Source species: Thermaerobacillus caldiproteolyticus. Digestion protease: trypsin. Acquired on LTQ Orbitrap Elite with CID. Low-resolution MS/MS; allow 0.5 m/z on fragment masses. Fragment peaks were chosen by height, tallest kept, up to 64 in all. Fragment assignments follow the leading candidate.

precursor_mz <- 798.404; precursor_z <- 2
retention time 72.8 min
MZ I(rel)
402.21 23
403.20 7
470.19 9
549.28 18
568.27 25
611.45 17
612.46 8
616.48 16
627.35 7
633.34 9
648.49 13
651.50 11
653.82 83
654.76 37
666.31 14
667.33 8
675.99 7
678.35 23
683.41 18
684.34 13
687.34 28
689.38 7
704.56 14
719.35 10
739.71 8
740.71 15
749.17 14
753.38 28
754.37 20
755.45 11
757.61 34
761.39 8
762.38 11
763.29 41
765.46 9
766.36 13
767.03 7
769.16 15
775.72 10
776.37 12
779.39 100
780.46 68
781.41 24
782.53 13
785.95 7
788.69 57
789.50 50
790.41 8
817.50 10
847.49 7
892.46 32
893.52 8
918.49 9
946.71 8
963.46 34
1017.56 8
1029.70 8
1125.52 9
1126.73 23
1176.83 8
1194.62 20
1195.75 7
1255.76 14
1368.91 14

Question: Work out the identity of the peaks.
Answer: 402.21: y4, 549.28: y5 +M[Oxidation], 678.35: y6 +E, 779.39: y7 +T, 892.46: y8 +I, 963.46: y9 +A, 1255.76: y11 +EY, 470.19: b4, 633.34: b5 +Y, 817.50: b7 +AI, 918.49: b8 +T, 1194.62: b10 +EM[Oxidation], 761.39: y7-H2O, 762.38: y7-NH3, 675.99: y12-H2O^2, 687.34: b6-NH3, 1029.70: b9-H2O, 403.20: y4 iso1, 893.52: y8 iso1, 1195.75: b10 iso1

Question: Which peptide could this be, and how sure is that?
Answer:
#1 QVLEYAITEM[Oxidation]PASK	firm

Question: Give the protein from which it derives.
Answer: Spore germination protein (HNR31_003768, A0A7V9ZAC4), residues 302 to 315.

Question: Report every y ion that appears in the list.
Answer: y4, y5, y6, y7, y8, y9 and y11.